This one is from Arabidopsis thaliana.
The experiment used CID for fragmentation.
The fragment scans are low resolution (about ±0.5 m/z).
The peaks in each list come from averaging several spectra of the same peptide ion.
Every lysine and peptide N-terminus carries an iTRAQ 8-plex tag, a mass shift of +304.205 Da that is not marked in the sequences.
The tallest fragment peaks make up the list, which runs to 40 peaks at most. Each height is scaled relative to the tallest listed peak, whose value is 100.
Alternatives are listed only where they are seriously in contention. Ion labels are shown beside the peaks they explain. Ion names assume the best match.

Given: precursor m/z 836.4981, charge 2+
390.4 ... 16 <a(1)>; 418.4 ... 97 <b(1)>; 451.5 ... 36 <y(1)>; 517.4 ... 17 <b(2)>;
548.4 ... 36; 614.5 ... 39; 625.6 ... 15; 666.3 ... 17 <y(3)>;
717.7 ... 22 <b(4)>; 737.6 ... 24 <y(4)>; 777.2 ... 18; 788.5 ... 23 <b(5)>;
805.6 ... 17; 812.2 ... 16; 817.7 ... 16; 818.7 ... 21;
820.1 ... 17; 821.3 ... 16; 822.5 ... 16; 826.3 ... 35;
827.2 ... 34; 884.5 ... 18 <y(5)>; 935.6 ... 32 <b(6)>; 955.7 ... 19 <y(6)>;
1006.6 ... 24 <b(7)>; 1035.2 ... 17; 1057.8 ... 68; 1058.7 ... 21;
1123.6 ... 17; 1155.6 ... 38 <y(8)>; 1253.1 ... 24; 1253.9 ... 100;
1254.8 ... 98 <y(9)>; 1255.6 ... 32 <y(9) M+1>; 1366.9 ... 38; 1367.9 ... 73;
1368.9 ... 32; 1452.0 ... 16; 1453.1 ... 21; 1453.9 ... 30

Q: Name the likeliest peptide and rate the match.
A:
* IVAEAFASQK (99%)

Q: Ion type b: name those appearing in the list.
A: b1, b2, b4, b5, b6 and b7.

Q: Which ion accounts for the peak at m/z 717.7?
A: For m/z 717.7, the assignment is b(4): the first 4 residues (IVAE), charge 1+.

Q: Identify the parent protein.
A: Cyclase-associated protein 1 (CAP1, O65902), residues 81 to 90.

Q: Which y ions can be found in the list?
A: y1, y3, y4, y5, y6, y8 and y9.